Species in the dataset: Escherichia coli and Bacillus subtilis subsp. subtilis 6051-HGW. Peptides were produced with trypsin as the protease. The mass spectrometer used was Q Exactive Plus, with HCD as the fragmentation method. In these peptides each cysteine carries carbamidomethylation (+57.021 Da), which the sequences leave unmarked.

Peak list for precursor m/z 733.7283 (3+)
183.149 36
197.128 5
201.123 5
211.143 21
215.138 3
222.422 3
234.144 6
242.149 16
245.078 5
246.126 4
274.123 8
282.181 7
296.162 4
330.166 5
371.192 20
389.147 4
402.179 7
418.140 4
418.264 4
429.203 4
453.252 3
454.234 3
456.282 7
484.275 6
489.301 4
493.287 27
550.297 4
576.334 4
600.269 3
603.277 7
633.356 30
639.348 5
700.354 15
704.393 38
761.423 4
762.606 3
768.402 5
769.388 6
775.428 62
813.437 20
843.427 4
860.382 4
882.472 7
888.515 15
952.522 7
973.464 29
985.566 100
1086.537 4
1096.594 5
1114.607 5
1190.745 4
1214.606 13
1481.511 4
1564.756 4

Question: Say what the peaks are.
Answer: 234.14: y2+ +SK, 418.26: y4+ +AL, 489.30: y5+ +A, 576.33: y6+ +S, 633.36: y7+ +G, 704.39: y8+ +A, 775.43: y9+ +A, 888.52: y10+ +L, 985.57: y11+ +P, 493.29: y11++, 242.15: b3+ +AGI, 371.19: b4+ +E, 484.28: b5+ +I, 700.35: b7+ +TD, 813.44: b8+ +I, 973.46: b9+ +C, 1086.54: b10+ +L, 1214.61: b11+ +Q, 201.12: y4-NH3++, 1096.59: y12-NH3+, 456.28: a5+, 183.15: PL-CO internal, 197.13: IT-H2O internal, 211.14: PL internal, 215.14: IT internal, 246.13: IC-CO internal, 274.12: IC internal, 282.18: PLA internal, 330.17: ITD internal, 389.15: DIC internal, 402.18: CLQ internal

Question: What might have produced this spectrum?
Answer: AGIEITDICLQPLAAGSAALSK [99%]

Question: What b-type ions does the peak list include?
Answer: b3, b4, b5, b7, b8, b9, b10 and b11.

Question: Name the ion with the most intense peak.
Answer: m/z 985.566: y11+, the last 11 residues (PLAAGSAALSK), charge 1+.

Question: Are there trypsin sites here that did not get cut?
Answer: No.